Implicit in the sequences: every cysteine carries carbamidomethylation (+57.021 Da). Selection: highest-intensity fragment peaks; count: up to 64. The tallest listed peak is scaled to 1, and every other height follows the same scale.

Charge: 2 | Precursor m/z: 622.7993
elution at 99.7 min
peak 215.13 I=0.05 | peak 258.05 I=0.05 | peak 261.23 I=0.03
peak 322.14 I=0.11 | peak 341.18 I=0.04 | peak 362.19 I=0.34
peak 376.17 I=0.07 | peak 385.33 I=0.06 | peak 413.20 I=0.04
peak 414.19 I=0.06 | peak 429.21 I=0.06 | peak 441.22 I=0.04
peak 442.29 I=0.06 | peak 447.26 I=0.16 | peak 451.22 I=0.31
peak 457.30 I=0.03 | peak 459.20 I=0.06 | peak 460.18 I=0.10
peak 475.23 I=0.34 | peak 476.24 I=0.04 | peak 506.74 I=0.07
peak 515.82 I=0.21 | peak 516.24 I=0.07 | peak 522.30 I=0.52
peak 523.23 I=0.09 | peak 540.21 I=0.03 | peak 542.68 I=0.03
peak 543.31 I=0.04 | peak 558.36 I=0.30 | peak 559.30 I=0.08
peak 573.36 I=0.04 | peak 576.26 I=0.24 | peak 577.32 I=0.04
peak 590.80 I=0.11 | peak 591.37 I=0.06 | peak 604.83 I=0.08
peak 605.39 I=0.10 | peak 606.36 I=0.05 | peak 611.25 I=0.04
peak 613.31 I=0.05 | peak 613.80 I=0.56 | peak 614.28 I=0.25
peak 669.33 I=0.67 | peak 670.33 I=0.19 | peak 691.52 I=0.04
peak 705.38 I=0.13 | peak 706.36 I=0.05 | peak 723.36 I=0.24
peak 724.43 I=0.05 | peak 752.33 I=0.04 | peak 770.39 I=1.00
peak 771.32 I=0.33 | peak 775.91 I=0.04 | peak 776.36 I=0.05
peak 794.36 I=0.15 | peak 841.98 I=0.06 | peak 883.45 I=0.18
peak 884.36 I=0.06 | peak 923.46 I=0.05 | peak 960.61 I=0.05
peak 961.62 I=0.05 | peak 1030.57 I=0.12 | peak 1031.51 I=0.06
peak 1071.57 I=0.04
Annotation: y2 +M(+15.99)R 322.14; y3 +E 451.22; y4 +A 522.30; y5 +F 669.33; y6 +T 770.39; y7 +L 883.45; y7^2 442.29; y8 +F 1030.57; y8^2 515.82; y9^2 +D 573.36; b2 +VD 215.13; b3 +F 362.19; b4 +L 475.23; b5 +T 576.26; b6 +F 723.36; b7 +A 794.36; b8 +E 923.46; y6-H2O 752.33; b4-H2O 457.30; b5-H2O 558.36; b6-H2O 705.38; b7-H2O 776.36; a4 447.26; prec-H2O^2 613.80; b4 13C 476.24; y4 13C 523.23; b5-H2O 13C 559.30; b5 13C 577.32; y5 13C 670.33; b6-H2O 13C 706.36; b6 13C 724.43; y6 13C 771.32; y7 13C 884.36; y8 13C 1031.51
Plausible peptides:
- VDFLTFAEM(+15.99)R (prob. 99%)
Modifications: oxidation on M9 | Precursor error: -5.3 ppm | Matched intensity: 79% | Backbone bonds with an ion: 8 of 9 | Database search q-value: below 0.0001 | Taxon: Prymnesium parvum | Precursor neutral mass: 1243.584 Da | Residues the ladder does not order: M9-R10

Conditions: Sample: Prymnesium parvum. Conditions of this sample: strain: 12B1; material: lyophilized cell pellet; extract: tryptic peptides (urea/SDS lysate). Proteolysis: trypsin. Mass spectrometer Orbitrap Fusion, fragmentation CID. The fragment scans are low resolution (about ±0.5 m/z).